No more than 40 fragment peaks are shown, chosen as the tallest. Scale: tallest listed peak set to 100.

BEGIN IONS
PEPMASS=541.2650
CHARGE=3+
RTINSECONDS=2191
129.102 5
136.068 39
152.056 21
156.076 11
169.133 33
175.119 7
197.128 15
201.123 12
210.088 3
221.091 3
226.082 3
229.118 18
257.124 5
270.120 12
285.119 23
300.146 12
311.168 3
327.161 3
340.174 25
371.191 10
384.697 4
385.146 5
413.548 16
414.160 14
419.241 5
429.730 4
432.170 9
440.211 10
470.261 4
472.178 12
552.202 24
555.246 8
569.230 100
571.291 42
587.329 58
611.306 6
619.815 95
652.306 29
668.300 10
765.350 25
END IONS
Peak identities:
y1 156.08
a2 201.12
b2 229.12
y2 270.12
y5++ 285.12
b4 371.19
y3 385.15
internal PSDN 414.16
b5 470.26
y4 472.18
y5-NH3 552.20
y5 569.23
b7-NH3 611.31
y6 668.30
y7 765.35
Ranking:
  VQ[+0.9840]AAVGTSAAPVPSDNH [98%]
Mods: deamidation on Q2 | Formula: C68H108N20O26 | Precursor mass error: -0.7 ppm | Cleavages seen: 10 of 16 | Source protein: Apolipoprotein E (APOE, P02649) | Residues: 301-317 | Taxon: Homo sapiens | Residues whose order the peaks leave open: V1-Q2, G6-A10

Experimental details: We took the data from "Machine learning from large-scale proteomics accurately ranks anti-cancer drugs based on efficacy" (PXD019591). This one is from Homo sapiens. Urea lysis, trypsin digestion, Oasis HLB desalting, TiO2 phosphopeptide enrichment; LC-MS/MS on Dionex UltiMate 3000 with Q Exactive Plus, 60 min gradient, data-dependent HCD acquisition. The sample: material: cancer cell line. enzyme=trypsin. Instrument used: Q Exactive Plus.